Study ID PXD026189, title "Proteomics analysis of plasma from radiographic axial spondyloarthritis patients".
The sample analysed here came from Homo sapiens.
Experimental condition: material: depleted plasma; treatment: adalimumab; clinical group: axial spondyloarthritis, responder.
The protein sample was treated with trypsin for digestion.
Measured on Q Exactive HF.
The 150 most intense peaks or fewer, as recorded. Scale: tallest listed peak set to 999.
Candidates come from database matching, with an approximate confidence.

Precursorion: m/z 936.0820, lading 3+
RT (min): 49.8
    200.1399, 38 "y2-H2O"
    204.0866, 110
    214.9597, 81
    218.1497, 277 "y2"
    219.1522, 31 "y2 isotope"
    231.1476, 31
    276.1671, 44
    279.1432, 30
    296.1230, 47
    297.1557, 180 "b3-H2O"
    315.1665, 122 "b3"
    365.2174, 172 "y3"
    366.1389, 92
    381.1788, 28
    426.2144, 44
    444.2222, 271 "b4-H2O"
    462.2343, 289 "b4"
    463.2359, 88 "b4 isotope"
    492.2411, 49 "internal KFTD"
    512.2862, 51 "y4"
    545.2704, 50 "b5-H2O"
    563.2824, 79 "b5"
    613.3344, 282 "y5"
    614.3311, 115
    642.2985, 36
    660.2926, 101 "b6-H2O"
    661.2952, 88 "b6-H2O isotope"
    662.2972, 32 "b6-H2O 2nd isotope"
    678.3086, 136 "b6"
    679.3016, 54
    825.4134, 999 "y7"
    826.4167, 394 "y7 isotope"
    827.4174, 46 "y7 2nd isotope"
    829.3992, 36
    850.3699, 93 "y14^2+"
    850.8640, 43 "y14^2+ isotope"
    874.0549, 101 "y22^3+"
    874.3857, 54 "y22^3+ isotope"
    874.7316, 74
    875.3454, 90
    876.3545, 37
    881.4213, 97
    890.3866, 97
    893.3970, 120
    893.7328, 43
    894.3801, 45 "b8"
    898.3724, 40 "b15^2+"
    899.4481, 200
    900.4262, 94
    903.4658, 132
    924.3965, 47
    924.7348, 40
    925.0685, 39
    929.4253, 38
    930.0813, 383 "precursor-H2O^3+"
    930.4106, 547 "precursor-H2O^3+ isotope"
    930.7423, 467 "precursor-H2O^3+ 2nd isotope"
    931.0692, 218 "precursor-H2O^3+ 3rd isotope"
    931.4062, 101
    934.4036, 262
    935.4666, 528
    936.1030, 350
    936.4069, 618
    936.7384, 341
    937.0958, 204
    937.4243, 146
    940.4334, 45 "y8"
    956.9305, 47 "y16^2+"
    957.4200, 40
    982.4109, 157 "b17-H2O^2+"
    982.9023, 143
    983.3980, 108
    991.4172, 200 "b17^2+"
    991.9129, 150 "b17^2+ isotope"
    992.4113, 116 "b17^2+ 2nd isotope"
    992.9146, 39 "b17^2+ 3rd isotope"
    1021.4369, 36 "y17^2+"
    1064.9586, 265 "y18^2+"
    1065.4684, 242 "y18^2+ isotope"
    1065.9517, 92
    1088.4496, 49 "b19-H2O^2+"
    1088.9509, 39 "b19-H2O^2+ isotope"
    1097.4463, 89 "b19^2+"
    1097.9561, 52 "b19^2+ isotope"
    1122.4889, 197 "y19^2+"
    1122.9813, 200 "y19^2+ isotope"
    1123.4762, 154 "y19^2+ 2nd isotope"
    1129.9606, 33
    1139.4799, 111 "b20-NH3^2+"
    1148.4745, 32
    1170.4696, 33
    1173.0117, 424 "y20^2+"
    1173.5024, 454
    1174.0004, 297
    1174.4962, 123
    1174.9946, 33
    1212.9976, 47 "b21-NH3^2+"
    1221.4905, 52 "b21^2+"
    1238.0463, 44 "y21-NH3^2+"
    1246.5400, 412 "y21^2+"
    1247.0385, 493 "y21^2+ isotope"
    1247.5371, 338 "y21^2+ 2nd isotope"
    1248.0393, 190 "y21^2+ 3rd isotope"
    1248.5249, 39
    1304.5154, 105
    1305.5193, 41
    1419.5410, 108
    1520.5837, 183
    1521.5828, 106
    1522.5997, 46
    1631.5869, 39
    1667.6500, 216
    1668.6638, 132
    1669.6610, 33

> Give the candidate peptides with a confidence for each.
EGKFTDSENVC(cam)QERDADPDTFFAK, probability 99%